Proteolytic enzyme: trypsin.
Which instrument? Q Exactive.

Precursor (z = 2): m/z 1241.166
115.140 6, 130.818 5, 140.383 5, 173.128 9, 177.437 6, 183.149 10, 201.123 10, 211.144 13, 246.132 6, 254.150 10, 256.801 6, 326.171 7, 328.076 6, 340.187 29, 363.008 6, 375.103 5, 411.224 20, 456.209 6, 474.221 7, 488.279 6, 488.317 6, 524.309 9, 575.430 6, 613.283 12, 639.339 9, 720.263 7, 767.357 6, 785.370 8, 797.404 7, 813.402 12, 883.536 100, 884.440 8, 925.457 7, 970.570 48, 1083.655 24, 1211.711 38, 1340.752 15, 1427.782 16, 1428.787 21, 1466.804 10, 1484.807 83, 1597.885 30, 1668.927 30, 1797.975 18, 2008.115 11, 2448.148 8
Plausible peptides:
1. VTASDPLEALGSEGALSPGGLASLLR (99%)
Backbone bonds with an ion: 13 of 25
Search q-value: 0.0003
Neutral mass: 2480.317 Da
Residues whose order the peaks leave open: V1-T2, A3-D5, P6-L7, G14-A15, P18-A22, S23-R26
Interpreted peaks: 488.317 is y4 | 883.536 is y9 | 970.570 is y10 +S | 1083.655 is y11 +L | 1211.711 is y13 +GA | 1340.752 is y14 +E | 1427.782 is y15 +S | 1484.807 is y16 +G | 1597.885 is y17 +L | 1668.927 is y18 +A | 1797.975 is y19 +E | 2008.115 is y21 +PL | 201.123 is b2 +VT | 474.221 is b5 +ASD | 813.402 is b8 +PLE | 884.440 is b9 +A | 1466.804 is y16-H2O | 254.150 is b3-H2O | 456.209 is b5-H2O | 173.128 is a2 | 183.149 is internal-PL-CO | 211.144 is internal-PL | 326.171 is internal-DPL | 340.187 is internal-PLE | 411.224 is internal-PLEA | 524.309 is internal-PLEAL | 1428.787 is y15 isotope